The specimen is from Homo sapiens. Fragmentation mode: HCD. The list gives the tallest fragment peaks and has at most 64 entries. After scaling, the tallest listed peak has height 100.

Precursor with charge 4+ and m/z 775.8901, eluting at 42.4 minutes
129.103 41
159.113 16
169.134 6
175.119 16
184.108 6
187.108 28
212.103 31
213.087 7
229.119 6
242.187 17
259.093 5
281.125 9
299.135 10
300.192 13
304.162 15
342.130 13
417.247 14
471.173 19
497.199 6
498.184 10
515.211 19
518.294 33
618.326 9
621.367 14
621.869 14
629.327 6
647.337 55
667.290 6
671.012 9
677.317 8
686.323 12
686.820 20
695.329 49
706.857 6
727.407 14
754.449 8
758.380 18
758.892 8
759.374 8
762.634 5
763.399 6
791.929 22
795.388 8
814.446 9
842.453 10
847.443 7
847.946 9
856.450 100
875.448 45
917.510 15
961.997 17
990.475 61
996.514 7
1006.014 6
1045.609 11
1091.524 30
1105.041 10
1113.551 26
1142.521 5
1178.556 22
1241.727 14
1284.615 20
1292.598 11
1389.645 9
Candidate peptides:
1. SVIKPTQYKPVPDEEPNSTDVEETLER (0.99)
Elemental formula: C134H214N34O50
Theoretical neutral mass: 3099.5248 Da
Precursor error: +2.1 ppm
Matched intensity: 83%
Cleavages seen: 19 of 26
Taxon: Homo sapiens
Observed mass: 3099.531 Da
Order not fixed by the main ion series: S1-V2, K4-Q7, P10-V11, P12-D13, V21-E22
Peak annotations: [(175.119, "y1+ +R"), (304.162, "y2+ +E"), (417.247, "y3+ +L"), (518.294, "y4+ +T"), (647.337, "y5+ +E"), (875.448, "y7+ +VE"), (990.475, "y8+ +D"), (1091.524, "y9+ +T"), (1178.556, "y10+ +S"), (1292.598, "y11+ +N"), (1389.645, "y12+ +P"), (695.329, "y12++"), (187.108, "b2+ +SV"), (300.192, "b3+ +I"), (754.449, "b7+"), (917.510, "b8+ +Y"), (1045.609, "b9+ +K"), (1241.727, "b11+ +PV"), (621.367, "b11++"), (727.407, "b13++ +PD"), (791.929, "b14++ +E"), (856.450, "b15++ +E"), (961.997, "b17++ +PN"), (1113.551, "b20++ +STD"), (629.327, "y5-H2O+"), (686.323, "y12-H2O++"), (686.820, "y12-NH3++"), (847.443, "b15-H2O++"), (996.514, "b18-H2O++"), (1105.041, "b20-NH3++"), (159.113, "a2+"), (184.108, "internal-PN-CO"), (212.103, "internal-PN"), (213.087, "internal-PD"), (229.119, "internal-VE"), (242.187, "internal-IK"), (259.093, "internal-EE"), (281.125, "internal-PNS-H2O"), (299.135, "internal-PNS"), (342.130, "internal-PDE"), (471.173, "internal-PDEE"), (515.211, "internal-PNSTD"), (618.326, "internal-PTQYK"), (667.290, "internal-PVPDEE"), (621.869, "b11++ iso1"), (847.946, "b15-H2O++ iso1")]